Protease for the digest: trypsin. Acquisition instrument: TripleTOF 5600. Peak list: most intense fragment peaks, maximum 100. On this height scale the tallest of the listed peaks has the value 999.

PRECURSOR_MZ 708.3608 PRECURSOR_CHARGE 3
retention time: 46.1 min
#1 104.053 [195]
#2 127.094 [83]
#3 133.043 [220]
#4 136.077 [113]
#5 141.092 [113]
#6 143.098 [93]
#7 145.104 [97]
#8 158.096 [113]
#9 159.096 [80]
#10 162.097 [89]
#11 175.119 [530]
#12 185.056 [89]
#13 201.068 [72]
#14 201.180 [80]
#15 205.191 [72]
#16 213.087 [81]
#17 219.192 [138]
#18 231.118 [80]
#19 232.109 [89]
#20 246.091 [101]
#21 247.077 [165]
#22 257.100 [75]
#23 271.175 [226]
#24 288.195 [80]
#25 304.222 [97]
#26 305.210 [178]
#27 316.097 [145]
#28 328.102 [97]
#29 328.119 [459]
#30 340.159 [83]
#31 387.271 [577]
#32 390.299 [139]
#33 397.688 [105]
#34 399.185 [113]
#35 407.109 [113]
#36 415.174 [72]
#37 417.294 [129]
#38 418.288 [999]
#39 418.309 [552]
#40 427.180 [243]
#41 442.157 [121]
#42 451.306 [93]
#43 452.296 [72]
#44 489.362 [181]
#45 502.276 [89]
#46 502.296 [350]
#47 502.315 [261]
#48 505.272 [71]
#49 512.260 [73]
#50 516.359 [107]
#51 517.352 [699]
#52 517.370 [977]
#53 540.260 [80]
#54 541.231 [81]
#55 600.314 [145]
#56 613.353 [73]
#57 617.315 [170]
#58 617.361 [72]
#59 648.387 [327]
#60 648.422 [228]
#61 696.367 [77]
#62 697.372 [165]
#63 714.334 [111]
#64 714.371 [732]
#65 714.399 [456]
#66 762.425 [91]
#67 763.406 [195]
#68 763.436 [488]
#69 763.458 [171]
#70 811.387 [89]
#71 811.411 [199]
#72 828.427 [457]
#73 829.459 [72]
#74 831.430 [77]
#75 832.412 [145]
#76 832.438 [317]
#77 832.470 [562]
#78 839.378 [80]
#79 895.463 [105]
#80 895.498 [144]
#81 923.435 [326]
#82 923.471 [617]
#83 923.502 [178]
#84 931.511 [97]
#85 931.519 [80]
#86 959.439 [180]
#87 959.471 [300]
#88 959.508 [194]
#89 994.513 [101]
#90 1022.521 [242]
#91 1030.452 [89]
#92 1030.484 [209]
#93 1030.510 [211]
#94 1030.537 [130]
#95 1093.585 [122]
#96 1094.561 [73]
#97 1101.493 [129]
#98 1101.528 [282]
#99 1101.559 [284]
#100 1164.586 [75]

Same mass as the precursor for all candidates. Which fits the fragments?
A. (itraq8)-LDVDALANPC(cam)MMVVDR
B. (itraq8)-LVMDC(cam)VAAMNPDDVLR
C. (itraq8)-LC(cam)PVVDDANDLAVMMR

Candidate B.

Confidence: 0.99
Fragment ions:
mz,ion
175.119,y1 +R
387.271,y3 +VL
502.296,y4 +D
617.315,y5 +D
714.371,y6 +P
828.427,y7 +N
959.471,y8 +M
1030.510,y9 +A
1101.528,y10 +A
517.370,b2 +(itraq8)-LV
763.436,b4 +MD
923.471,b5 +C(cam)
1022.521,b6 +V
1093.585,b7 +A
1164.586,b8 +A
271.175,y2-NH3
696.367,y6-H2O
811.387,y7-NH3
390.299,a1
489.362,a2
895.463,a5
407.109,int MDC(cam)
427.180,int PDDV
442.157,int NPDD
104.053,imm. M
133.043,imm. C(cam)
305.210,cleaved tag